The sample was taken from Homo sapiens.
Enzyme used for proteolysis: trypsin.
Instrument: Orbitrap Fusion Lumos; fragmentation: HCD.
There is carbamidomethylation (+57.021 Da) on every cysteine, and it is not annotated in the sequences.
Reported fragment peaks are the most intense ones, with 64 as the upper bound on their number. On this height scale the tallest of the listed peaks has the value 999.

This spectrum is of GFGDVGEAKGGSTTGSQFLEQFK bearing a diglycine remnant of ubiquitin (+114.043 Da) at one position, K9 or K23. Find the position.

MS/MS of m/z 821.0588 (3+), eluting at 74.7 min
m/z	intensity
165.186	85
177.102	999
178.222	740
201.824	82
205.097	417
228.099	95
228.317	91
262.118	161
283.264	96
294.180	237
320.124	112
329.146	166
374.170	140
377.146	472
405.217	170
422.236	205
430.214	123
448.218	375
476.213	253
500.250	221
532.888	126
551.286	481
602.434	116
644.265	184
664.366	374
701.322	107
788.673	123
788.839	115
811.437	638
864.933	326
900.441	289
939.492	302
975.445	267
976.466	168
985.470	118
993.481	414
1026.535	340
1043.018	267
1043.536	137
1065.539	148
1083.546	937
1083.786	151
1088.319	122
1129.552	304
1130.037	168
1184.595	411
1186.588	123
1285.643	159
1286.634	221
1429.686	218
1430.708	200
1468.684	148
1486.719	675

Putting the modification on K9 matches y4 at 551.286, y6 at 811.437 and y9 at 1083.546; putting it on K23 does not. The modification is located at K9, i.e. GFGDVGEAK(gg)GGSTTGSQFLEQFK.

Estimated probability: 99%
Peak identities:
- 177.102: a2
- 205.097: b2
- 262.118: b3
- 294.180: y2
- 320.124: internal FGD
- 329.146: internal GDVG
- 377.146: b4
- 405.217: y3-NH3
- 422.236: y3
- 448.218: a5
- 476.213: b5
- 500.250: internal GEAK(gg)
- 551.286: y4
- 644.265: b7-H2O
- 664.366: y5
- 811.437: y6
- 864.933: y15++
- 900.441: y16++
- 939.492: y7
- 975.445: b9
- 993.481: y18++
- 1026.535: y8
- 1043.018: y19++
- 1065.539: y9-H2O
- 1083.546: y9
- 1184.595: y10
- 1285.643: y11
- 1429.686: y13
- 1486.719: y14